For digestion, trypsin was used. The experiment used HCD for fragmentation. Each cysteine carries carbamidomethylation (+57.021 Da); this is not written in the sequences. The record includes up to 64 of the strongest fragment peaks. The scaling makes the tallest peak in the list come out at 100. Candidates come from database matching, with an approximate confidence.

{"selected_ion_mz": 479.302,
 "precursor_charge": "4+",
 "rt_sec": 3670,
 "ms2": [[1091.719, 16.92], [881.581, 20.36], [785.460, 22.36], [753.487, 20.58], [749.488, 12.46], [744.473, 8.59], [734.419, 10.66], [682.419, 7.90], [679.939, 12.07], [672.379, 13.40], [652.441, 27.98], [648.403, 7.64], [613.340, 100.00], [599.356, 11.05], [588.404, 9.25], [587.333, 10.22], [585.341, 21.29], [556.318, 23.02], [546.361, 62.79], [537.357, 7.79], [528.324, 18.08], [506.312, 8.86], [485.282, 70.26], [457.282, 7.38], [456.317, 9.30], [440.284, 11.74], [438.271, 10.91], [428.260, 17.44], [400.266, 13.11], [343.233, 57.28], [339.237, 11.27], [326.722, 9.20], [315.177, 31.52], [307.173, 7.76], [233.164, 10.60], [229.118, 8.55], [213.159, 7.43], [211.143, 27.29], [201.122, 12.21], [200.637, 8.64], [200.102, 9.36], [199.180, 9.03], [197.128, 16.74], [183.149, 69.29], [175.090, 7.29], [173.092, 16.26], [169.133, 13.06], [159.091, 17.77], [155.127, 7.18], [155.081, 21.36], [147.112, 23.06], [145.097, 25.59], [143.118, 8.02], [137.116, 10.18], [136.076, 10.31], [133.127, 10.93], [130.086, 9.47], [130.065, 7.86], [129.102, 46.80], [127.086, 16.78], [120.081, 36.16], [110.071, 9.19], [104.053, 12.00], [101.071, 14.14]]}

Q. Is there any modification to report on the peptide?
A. The answer is no.

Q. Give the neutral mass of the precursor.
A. (m/z − 1.00728) × 4 = 1913.179 Da.

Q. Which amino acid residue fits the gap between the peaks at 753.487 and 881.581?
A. Gap of 128.094 observed, consistent with residue mass 128.095 for lysine (K).

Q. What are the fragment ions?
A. 147.112 is y1 +K | 343.233 is y3 +PV | 456.317 is y4 +I | 652.441 is y6 +PV | 326.722 is y6++ | 753.487 is y7 +T | 881.581 is y8 +K | 1091.719 is y10 +PI | 546.361 is y10++ | 679.939 is y13++ +GPI | 315.177 is b3 +RGT | 428.260 is b4 +I | 485.282 is b5 +G | 556.318 is b6 +A | 613.340 is b7 +G | 307.173 is b7++ | 129.102 is y1-H2O | 130.086 is y1-NH3 | 537.357 is y10-H2O++ | 400.266 is a4 | 528.324 is a6 | 585.341 is a7 | 127.086 is GP-CO internal | 155.081 is GP internal | 169.133 is PV-CO internal | 183.149 is PI-CO internal | 197.128 is PV internal | 211.143 is PI internal | 213.159 is VI internal | 339.237 is PIK internal | 440.284 is PIKT internal

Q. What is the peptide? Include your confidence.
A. RGTIGAGPIPIKTPVIPVK
How sure: confident
Close rivals: none

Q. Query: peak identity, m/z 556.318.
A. The signal at m/z 556.318 corresponds to b6, namely the first 6 residues (RGTIGA), charge 1+.

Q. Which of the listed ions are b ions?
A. b3, b4, b5, b6 and b7.

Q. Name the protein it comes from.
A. Protein MTSS 1 (MTSS1, O43312), residues 601 to 619.